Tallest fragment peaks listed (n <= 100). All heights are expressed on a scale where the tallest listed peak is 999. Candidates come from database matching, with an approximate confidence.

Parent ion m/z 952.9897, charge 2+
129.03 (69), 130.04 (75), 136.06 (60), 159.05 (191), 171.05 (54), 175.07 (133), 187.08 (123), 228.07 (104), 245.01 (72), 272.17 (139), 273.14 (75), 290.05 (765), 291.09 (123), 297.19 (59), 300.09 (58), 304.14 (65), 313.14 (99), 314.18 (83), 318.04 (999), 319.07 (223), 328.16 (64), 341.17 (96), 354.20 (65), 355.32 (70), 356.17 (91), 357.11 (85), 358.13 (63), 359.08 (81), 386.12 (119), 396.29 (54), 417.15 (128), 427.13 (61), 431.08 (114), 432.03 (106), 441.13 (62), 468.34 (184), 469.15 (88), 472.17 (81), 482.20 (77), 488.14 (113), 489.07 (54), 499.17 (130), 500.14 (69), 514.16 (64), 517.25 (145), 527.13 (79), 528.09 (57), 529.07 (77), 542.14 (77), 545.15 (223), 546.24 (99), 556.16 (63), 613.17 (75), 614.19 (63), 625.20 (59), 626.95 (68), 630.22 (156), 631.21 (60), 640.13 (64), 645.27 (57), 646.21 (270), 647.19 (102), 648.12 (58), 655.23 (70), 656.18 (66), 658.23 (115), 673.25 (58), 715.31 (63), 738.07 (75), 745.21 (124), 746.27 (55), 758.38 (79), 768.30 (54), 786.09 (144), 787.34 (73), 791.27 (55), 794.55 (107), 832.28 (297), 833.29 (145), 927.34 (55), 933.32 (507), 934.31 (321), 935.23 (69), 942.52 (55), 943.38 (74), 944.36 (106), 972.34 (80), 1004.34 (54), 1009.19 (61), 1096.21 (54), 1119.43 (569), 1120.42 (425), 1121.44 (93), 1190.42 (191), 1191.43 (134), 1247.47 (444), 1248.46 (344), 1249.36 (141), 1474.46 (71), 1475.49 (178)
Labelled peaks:
y1 +R: 175.07
y2 +E: 304.14
y3 +L: 417.15
y5 +TQ: 646.21
y6 +V: 745.21
y7 +S: 832.28
y8 +T: 933.32
y9 +W: 1119.43
y10 +A: 1190.42
y11 +G: 1247.47
y15^2: 794.55
b2 +MW: 318.04
b3 +I: 431.08
b4 +G: 488.14
b6 +GL: 658.23
b7 +G: 715.31
b9 +AW: 972.34
b2-H2O: 300.09
b6-H2O: 640.13
b8-H2O: 768.30
a2: 290.05
a6: 630.22
b5 or y4: 545.15
imm W: 159.05
y5 M+1: 647.19
y6 M+1: 746.27
y7 M+1: 833.29
y8 M+1: 934.31
y9 M+1: 1120.42
y10 M+1: 1191.43
y11 M+1: 1248.46
Sequence: MWIGGLGAWTSVTQLER (0.99)
Mods: none; Monoisotopic mass: 1903.9615 Da; Precursor error: +1.8 ppm; Matched intensity: 56%; Cleavages seen: 13 of 16; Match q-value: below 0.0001; From protein: RNA-binding protein spenito (nito, Q7KMJ6); Position in protein: 397-413; Order not shown by the fragments: M1-W2, G5-L6, T13-Q14

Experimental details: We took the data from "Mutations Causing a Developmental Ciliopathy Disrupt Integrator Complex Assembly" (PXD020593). The study's record names Drosophila melanogaster and Homo sapiens. Enzymatic digestion was performed using trypsin. Source instrument: Orbitrap Fusion. Expect fragment mass errors of up to 0.5 m/z.